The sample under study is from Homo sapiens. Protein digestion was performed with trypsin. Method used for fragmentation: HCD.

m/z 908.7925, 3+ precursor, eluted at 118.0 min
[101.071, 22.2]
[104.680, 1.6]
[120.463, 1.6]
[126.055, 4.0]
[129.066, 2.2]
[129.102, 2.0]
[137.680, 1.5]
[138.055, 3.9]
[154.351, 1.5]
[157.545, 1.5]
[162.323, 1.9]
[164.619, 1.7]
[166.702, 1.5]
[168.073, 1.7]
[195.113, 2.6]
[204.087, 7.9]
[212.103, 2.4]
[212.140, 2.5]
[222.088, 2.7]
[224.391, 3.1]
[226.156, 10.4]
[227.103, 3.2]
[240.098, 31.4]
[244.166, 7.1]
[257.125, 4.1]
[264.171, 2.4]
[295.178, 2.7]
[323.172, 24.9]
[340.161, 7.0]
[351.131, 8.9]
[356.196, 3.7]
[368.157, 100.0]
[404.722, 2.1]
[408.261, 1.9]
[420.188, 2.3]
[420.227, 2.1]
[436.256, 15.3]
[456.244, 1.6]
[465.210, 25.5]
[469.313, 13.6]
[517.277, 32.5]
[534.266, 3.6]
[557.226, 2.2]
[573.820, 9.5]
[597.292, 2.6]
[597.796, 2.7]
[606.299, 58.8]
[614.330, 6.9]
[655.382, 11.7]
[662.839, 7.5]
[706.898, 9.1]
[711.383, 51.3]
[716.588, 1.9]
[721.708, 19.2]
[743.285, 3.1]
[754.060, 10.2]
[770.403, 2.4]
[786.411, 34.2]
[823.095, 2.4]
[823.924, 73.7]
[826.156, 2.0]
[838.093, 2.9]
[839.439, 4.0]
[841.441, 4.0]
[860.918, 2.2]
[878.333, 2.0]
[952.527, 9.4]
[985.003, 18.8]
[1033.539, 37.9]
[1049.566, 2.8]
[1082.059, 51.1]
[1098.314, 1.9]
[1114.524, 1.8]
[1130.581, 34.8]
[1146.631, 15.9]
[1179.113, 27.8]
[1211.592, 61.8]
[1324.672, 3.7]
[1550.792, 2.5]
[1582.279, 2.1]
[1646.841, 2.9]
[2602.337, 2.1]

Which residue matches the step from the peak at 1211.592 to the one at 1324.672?
Between the peaks lies a gap of 113.080, matching leucine or isoleucine (L/I), for which the residue mass is 113.084.

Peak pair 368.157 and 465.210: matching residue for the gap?
Gap: 97.053 | Match: proline (P) | Residue mass: 97.053

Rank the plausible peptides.
[Gln->pyro-Glu]-QQQPPPPPPQPPQIPEGSADGEPKPK
Est. probability: 0.99
Other contenders: none found

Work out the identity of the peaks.
244.166,y2+
469.313,y4+
655.382,y6+
770.403,y7+
841.441,y8+
1211.592,y12+
606.299,y12++
1324.672,y13+
662.839,y13++
1646.841,y16+
823.924,y16++
985.003,y19++
1033.539,y20++
1082.059,y21++
1130.581,y22++
1179.113,y23++
786.411,y23+++
240.098,b2+
368.157,b3+
465.210,b4+
129.102,y1-H2O+
226.156,y2-H2O+
597.292,y12-H2O++
222.088,b2-H2O+
351.131,b3-NH3+
212.103,a2+
340.161,a3+
195.113,internal-PP
227.103,internal-PE
257.125,internal-QQ
323.172,internal-QPP
420.227,internal-QPPP
436.256,internal-PPQI
517.277,internal-PPPPQ
614.330,internal-PPPPPQ
101.071,imm(Q)
597.796,y12-H2O++ M+1